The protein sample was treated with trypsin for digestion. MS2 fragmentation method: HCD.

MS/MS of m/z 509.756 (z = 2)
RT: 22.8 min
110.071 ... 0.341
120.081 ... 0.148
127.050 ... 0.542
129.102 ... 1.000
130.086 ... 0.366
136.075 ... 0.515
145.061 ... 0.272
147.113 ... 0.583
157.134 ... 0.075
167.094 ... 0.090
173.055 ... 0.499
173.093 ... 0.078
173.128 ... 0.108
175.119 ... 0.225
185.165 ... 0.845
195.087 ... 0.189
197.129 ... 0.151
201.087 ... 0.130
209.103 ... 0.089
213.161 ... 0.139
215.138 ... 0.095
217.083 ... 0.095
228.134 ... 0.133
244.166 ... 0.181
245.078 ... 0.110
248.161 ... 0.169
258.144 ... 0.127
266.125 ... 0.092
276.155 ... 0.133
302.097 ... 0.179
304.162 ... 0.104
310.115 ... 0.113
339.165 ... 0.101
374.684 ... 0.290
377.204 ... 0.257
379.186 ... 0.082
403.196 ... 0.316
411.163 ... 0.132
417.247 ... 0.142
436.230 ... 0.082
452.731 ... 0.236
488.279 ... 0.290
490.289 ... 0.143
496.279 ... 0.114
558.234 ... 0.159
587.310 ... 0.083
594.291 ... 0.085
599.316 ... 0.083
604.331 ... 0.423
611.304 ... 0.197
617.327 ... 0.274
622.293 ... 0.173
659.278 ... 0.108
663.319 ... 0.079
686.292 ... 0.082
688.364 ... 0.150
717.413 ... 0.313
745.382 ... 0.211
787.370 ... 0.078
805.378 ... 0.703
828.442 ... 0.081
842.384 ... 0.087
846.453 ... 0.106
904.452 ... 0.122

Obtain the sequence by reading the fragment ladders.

Precursor m/z = 509.756, charge = 2+, neutral mass = 1017.497 Da.

y ladder as read from the C-terminus, with water plus a proton (19.018) as the base:
y1 147.113: +128.095 = K
y2 276.155: +129.042 = E
y3 377.204: +101.049 = T
y4 490.289: +113.085 = L/I
y5 604.331: +114.042 = N
y6 717.413: +113.082 = L/I
y7 846.453: +129.040 = E
From the final y ion to the full peptide (MH+): 172.05 = a gap that may be D + G (this step gives no order)

We read the b series from the N-terminus, starting from a proton (1.007):
b2 173.055: +172.048 = a gap that may be D + G (this step gives no order)
b3 302.097: +129.042 = E

These singly charged ions give only part of the sequence: <172.048>ELNLTEK. Read L as L or I.

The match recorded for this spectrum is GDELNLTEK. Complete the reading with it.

Gap 172.048 -> GD (172.048)
Whole peptide: calculated 1017.498 Da, measured 1017.497.

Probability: 99%
Explained peaks: 129.10 -> y1-H2O; 130.09 -> y1-NH3; 145.06 -> a2; 147.11 -> y1; 173.06 -> b2; 258.14 -> y2-H2O; 276.16 -> y2; 302.10 -> b3; 377.20 -> y3; 490.29 -> y4; 587.31 -> y5-NH3; 604.33 -> y5; 717.41 -> y6; 828.44 -> y7-H2O; 846.45 -> y7